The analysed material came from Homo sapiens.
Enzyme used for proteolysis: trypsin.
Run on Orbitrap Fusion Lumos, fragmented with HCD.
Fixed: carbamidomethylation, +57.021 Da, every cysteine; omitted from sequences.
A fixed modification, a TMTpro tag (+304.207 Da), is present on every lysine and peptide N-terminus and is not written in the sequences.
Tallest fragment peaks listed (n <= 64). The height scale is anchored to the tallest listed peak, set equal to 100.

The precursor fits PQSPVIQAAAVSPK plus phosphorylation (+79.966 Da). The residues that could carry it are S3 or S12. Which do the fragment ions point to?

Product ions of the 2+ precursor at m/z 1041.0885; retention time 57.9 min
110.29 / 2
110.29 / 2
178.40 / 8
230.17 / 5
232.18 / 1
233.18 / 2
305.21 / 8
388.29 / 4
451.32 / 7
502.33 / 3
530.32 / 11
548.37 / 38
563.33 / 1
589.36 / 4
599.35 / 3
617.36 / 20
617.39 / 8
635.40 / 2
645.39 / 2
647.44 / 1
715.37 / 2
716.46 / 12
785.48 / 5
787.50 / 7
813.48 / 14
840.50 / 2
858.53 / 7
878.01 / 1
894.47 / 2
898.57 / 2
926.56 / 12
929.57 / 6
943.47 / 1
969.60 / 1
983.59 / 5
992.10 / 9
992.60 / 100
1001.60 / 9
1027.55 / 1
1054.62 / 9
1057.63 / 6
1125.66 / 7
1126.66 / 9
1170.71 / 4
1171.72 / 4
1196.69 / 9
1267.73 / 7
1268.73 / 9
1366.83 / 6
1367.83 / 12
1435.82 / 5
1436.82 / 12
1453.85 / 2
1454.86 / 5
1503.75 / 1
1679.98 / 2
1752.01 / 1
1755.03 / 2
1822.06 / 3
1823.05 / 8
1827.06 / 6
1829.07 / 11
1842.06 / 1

So it is S12: PQSPVIQAAAVS(ph)PK. S12 accounts for b3 at 617.36, b5 at 813.48 and b6 at 926.56, which S3 cannot do.

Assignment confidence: 99%
What each peak is:
y1 +K	451.32
y2 +P	548.37
y3 +S(ph)	715.37
y7	1027.55
b2 +PQ	530.32
b3 +S	617.36
b5 +PV	813.48
b6 +I	926.56
b7 +Q	1054.62
b8 +A	1125.66
b9 +A	1196.69
b10 +A	1267.73
y3-H3PO4	617.39
y4-H3PO4	716.46
y5-H3PO4	787.50
y6-H3PO4	858.53
y7-H3PO4	929.57
y8-H3PO4	1057.63
y9-H3PO4	1170.71
b3-H2O	599.35
b12-H3PO4	1435.82
a2	502.33
a3	589.36
a5	785.48
a6	898.57
prec-H3PO4 2+	992.10
cleaved tag	305.21
b8 iso1	1126.66
y9-H3PO4 iso1	1171.72
b10 iso1	1268.73